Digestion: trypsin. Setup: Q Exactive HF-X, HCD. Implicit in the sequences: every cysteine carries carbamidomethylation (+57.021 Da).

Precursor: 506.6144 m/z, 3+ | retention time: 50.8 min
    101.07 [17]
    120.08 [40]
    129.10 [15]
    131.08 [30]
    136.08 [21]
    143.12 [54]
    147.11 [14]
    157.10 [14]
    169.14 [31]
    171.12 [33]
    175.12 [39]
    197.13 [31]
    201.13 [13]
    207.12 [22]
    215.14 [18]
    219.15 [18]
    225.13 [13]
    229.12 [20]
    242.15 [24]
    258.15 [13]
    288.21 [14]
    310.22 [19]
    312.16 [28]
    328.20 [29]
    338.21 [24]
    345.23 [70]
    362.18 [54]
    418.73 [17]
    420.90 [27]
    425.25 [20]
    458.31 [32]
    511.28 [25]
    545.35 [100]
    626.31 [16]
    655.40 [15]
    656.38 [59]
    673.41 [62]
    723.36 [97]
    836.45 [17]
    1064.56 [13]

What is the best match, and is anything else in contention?
GLSPVDILPDAAHGR
Posterior probability: 99%

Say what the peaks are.
143.12 a(2), 171.12 b(2), 175.12 y(1), 258.15 b(3), 312.16 int(PVD), 362.18 y(7)^2+, 418.73 y(8)^2+, 420.90 y(12)^3+, 425.25 int(PVDI), 511.28 y(5), 626.31 y(6), 723.36 y(7), 836.45 y(8), 1064.56 y(10)